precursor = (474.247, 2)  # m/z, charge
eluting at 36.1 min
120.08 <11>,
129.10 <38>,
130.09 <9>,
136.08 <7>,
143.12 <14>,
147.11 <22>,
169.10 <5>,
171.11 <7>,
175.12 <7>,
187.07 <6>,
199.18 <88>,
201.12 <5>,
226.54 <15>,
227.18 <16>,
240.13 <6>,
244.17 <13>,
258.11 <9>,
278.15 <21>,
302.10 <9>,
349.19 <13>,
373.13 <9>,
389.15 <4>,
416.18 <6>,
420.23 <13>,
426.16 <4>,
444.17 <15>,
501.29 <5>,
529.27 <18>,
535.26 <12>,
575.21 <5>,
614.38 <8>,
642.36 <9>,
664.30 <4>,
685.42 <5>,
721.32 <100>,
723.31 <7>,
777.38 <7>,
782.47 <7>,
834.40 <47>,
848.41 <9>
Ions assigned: 147.11 y1+ +K, 278.15 y2+ +M, 349.19 y3+ +A, 420.23 y4+ +A, 535.26 y5+ +D, 664.30 y6+ +E, 721.32 y7+ +G, 834.40 y8+ +L, 227.18 b2+ +IL, 129.10 y1-H2O+, 130.09 y1-NH3+, 199.18 a2+, 143.12 internal LG-CO, 171.11 internal LG, 187.07 internal GE, 258.11 internal DAA, 302.10 internal GED, 373.13 internal GEDA, 389.15 internal DAAM
Top candidate: ILGEDAAMK
Certainty: confident
Competing matches: none close
Modifications: none | Monoisotopic mass: 946.4794 Da | Explained intensity: 72% | Bond coverage: 8 of 8 | Species: Fervidobacterium changbaicum | Precursor neutral mass: 946.479 Da | Stretches of unproven order: none

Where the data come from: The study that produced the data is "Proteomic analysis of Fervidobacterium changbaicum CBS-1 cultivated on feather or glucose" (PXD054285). The sample was taken from Fervidobacterium changbaicum. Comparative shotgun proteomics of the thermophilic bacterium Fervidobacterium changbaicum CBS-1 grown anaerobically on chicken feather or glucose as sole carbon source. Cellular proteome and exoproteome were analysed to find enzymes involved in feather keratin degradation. Sample conditions: strain: CBS-1; genome: CP026721. The peptides result from digestion with trypsin. Data acquired on Orbitrap Exploris 480.